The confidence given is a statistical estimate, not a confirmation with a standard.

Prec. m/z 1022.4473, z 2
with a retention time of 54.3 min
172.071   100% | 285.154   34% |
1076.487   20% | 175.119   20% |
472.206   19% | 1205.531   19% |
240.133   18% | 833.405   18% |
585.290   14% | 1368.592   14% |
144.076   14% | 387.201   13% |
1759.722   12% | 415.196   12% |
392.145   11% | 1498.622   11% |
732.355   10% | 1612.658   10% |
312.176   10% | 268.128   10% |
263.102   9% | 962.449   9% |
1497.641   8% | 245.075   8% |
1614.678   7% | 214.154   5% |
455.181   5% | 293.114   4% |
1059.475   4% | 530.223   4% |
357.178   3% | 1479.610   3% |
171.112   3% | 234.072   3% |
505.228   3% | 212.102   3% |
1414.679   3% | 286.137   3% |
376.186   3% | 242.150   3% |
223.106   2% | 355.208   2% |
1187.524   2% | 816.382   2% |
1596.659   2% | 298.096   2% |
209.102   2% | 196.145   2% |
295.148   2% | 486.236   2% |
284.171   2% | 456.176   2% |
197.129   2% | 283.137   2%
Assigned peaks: y1 +R at 175.119 | y2 +H at 312.176 | y3 +C(cam) at 472.206 | y4 +L at 585.290 | y5 +F at 732.355 | y6 +T at 833.405 | y7 +E at 962.449 | y8 +N at 1076.487 | y9 +E at 1205.531 | y10 +Y at 1368.592 | y11 +E at 1497.641 | y12 +D at 1612.658 | y13 +F at 1759.722 | b1 +(carb)-Q at 172.071 | b2 +I at 285.154 | y2-17 at 295.148 | y3-17 at 455.181 | y6-17 at 816.382 | y9-18 at 1187.524 | b2-17 at 268.128 | b3-17 at 415.196 | b4-17 at 530.223 | a1 at 144.076 | internal DE at 245.075 | internal FD at 263.102 | internal EY at 293.114 | internal C(cam)H at 298.096 | internal IFD at 376.186 | internal FDE at 392.145 | internal IFDE at 505.228
Sequences that fit:
1) (carb)-QIFDEYENETFLC(cam)HR - near certain
Modified residues: carbamylation on the N-terminus and carbamidomethylation on C13; Theoretical neutral mass: 2042.8792 Da; Intensity explained: 80%; Cleavages seen: 14 of 14; Organism: Homo sapiens; Order not shown by the fragments: none

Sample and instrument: This sample is of Homo sapiens origin. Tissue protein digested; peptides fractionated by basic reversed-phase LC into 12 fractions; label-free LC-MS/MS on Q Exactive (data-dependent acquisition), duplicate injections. The sample: material: lung tissue; clinical group: lung squamous cell carcinoma tumor; method: label-free LC-MS/MS, Q Exactive, basic reversed-phase fractionation; fraction: bRPLC fraction 12. Protein cleavage by trypsin. How were the ions fragmented? By HCD.